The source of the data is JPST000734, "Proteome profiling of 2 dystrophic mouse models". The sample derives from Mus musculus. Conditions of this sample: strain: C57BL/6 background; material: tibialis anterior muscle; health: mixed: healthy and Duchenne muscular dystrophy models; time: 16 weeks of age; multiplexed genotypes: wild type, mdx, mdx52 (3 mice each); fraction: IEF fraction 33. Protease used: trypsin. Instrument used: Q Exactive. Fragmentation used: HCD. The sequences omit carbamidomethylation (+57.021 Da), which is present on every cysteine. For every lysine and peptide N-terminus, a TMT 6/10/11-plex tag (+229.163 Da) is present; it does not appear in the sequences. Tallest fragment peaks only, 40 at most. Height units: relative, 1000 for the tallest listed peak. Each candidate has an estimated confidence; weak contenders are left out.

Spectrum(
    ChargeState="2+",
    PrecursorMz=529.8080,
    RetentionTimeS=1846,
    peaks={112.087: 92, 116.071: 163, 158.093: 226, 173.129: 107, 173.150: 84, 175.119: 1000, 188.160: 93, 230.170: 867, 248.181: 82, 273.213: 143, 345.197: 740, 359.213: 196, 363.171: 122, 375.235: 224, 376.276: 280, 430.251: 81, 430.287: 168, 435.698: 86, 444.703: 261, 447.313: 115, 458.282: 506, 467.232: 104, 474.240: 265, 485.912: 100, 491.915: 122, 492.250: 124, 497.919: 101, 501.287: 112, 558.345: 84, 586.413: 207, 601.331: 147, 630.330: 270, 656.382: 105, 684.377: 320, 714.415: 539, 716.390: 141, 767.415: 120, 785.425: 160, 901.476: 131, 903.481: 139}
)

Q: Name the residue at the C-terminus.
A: Arginine (R).

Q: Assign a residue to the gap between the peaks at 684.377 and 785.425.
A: Observed difference: 101.048. Matching residue: threonine (T). Residue mass: 101.048.

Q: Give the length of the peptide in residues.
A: Residue count: 7.

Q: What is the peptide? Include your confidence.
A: DLPETVR
Est. probability: 98%
Other contenders: none in contention

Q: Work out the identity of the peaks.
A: y1 (175.119), y3 (375.235), y5 (601.331), y6 (714.415), b1 (345.197), b2 (458.282), b4 (684.377), b5 (785.425), y1-NH3 (158.093), b5-H2O (767.415), a2 (430.287), a4 (656.382), imm. R-NH3 (112.087), tag ion (230.170)

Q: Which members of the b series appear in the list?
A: b1, b2, b4 and b5.

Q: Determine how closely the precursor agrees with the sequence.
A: The m/z calculates to 529.8058, so the error is +4.1 ppm.

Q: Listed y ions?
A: y1, y3, y5 and y6.

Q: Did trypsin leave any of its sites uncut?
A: Zero.